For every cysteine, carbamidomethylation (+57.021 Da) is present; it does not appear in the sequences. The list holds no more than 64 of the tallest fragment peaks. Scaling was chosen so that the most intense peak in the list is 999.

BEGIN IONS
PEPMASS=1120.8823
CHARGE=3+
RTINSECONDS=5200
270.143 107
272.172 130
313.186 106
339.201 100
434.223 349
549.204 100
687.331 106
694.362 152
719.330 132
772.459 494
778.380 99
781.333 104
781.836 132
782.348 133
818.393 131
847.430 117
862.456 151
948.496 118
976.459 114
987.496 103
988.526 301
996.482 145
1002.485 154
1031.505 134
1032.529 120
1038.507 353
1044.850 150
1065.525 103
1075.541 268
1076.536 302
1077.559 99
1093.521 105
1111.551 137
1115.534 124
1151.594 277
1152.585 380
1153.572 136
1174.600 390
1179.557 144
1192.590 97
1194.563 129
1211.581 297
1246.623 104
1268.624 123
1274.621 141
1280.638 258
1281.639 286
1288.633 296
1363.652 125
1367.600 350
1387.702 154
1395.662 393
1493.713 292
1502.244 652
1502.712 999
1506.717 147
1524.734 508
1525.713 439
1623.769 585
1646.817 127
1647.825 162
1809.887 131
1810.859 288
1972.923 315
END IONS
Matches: {"DLKPETEYVVNVYSVVEDEYSEPLKGTEK via the M+1 peak": "fairly high, 90%"}
Mods: none | Protein's organism: Homo sapiens | Order taken from the database: D1-K3, P4-Y8, S14-V15, S21-E22, P23-K25, G26-K29
Fragment matches: {"313.186": "int(VVN)", "339.201": "b(3)-H2O", "434.223": "y(4)", "694.362": "b(12)^2", "772.459": "y(7)", "976.459": "b(8)", "988.526": "y(9)", "1031.505": "b(18)-H2O^2", "1075.541": "b(9)", "1076.536": "b(9) isotope", "1093.521": "y(19)^2", "1151.594": "y(10)", "1174.600": "b(10)", "1192.590": "y(21)^2", "1280.638": "y(11)", "1281.639": "y(11) isotope", "1288.633": "b(11)", "1387.702": "b(12)", "1395.662": "y(12)", "1493.713": "y(26)-NH3^2", "1502.244": "y(26)^2", "1506.717": "y(13)-H2O", "1524.734": "y(13)", "1623.769": "y(14)", "1809.887": "y(16)", "1972.923": "y(17)"}

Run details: organism=Homo sapiens. Recorded for this sample: material: lung tissue; clinical group: lung adenocarcinoma tumor; method: nanoLC-MS/MS, Q Exactive Plus, data-dependent, label-free. Proteins were subjected to digestion with trypsin. Fragment ions were generated by HCD.